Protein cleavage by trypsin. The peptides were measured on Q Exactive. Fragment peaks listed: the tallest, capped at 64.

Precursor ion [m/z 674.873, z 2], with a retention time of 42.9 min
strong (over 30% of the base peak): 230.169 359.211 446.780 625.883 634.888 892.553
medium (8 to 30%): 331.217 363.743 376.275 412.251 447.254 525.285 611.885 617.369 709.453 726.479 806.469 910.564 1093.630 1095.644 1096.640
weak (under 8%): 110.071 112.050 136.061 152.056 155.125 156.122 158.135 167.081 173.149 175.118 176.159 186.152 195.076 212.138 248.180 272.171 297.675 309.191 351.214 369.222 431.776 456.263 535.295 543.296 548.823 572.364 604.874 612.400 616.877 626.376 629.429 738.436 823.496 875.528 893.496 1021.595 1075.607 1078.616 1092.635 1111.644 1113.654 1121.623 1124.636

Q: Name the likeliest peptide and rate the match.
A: [+229.1629]-EPS[+79.9663]PPRK[+229.1629]
Conf.: 99%

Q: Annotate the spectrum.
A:
376.275  y1
629.429  y3
726.479  y4
363.743  y4²⁺
359.211  b1
456.263  b2
612.400  y3-NH3
709.453  y4-NH3
892.553  y6-H3PO4
446.780  y6-H3PO4²⁺
525.285  b3-H3PO4
331.217  a1
625.883  parent-H3PO4²⁺
351.214  int(PPR)
230.169  cleaved tag

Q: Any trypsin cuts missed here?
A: Missed cleavage count: 1; located after R6.

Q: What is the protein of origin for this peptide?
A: Zinc finger C3H1 domain-containing protein (ZFC3H1, O60293), residues 192 to 198.